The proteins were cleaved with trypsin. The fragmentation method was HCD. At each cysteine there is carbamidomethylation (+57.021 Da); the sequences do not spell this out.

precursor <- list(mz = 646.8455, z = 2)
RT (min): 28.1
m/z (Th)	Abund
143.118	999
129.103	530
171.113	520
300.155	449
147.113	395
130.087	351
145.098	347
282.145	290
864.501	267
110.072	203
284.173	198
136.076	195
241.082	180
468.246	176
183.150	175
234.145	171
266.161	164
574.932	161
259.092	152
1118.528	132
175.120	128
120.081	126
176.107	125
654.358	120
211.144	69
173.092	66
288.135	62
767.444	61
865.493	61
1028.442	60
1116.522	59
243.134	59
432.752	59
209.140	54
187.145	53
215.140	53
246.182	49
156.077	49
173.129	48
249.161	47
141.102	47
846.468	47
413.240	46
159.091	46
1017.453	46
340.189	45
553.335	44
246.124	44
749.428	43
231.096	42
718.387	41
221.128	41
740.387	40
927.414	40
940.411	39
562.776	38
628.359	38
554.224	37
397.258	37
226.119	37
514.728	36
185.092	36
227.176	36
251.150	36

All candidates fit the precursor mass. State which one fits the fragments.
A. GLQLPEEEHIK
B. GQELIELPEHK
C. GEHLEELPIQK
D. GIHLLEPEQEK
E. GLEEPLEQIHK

E
Matched ions (b and y): 3 for A, 3 for B, 1 for C, 2 for D and 9 for E.

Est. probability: 99%
Matched peaks:
m/z 147.113: y1
m/z 284.173: y2
m/z 397.258: y3
m/z 654.358: y5
m/z 767.444: y6
m/z 864.501: y7
m/z 432.752: y7^2+
m/z 171.113: b2
m/z 300.155: b3
m/z 129.103: y1-H2O
m/z 130.087: y1-NH3
m/z 266.161: y2-H2O
m/z 749.428: y6-H2O
m/z 282.145: b3-H2O
m/z 143.118: a2
m/z 183.150: int. PL-CO
m/z 211.144: int. PL
m/z 215.140: int. LE-CO
m/z 231.096: int. EE-CO
m/z 241.082: int. EE-H2O
m/z 243.134: int. LE
m/z 251.150: int. IH
m/z 259.092: int. EE
m/z 340.189: int. EPL
m/z 468.246: int. PLEQ
m/z 718.387: int. PLEQIH
m/z 110.072: imm H